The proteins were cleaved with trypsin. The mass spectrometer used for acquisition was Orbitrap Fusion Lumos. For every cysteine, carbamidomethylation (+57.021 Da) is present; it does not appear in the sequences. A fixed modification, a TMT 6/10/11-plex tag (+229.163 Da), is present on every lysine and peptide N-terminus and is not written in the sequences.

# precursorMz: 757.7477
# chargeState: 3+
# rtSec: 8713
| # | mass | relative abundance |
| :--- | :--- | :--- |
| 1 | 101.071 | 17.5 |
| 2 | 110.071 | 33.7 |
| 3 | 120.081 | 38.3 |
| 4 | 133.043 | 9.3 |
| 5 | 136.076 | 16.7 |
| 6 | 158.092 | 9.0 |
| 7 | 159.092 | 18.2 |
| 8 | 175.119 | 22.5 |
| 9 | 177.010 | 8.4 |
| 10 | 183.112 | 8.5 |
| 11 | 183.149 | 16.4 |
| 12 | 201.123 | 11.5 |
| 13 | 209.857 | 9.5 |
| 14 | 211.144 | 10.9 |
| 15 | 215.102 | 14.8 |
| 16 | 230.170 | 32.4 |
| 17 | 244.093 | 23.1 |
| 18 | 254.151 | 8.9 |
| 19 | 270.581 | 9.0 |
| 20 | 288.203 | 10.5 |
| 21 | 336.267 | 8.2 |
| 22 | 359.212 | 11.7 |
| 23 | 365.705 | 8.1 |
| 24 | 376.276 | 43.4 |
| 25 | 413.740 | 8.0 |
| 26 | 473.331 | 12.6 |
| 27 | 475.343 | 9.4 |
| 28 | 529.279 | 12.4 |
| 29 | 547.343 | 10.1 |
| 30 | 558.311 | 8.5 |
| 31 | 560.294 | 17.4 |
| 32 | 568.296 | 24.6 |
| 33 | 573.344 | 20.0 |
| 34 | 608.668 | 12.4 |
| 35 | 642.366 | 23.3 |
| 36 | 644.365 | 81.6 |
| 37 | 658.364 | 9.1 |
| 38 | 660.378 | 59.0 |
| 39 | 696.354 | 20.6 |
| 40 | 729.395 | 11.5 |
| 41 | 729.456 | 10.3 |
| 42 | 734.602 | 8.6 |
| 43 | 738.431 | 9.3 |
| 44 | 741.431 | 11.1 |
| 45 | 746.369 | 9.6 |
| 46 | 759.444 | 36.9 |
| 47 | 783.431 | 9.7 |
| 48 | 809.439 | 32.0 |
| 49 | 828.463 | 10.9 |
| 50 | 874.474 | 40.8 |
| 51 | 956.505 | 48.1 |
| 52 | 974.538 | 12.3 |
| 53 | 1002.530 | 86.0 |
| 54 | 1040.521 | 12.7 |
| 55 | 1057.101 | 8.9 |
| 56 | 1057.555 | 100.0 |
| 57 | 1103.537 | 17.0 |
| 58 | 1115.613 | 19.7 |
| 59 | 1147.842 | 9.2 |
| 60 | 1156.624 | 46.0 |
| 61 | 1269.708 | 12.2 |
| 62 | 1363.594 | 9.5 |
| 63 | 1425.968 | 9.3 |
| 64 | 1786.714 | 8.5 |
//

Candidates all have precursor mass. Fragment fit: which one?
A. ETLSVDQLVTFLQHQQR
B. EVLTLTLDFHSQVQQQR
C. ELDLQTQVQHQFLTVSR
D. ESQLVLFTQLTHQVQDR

Answer: A
b and y ion matches: 16 for A, 3 for B, 7 for C and 2 for D.

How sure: 99%
Peak identities: 101.071 is imm Q | 110.071 is imm H | 120.081 is imm F | 158.092 is y1-NH3 | 175.119 is y1 | 183.112 is internal-LS-H2O | 201.123 is internal-LS | 215.102 is internal-VD | 230.170 is whole tag | 244.093 is internal-DQ | 359.212 is b1 | 529.279 is y8(2+) | 568.296 is y4 | 573.344 is b3 | 642.366 is b4-H2O | 660.378 is b4 | 696.354 is y5 | 741.431 is b5-H2O | 759.444 is b5 | 809.439 is y6 | 874.474 is b6 | 956.505 is y7 | 974.538 is a7 | 1002.530 is b7 | 1040.521 is y8-NH3 | 1057.555 is y8 | 1115.613 is b8 | 1156.624 is y9 | 1269.708 is y10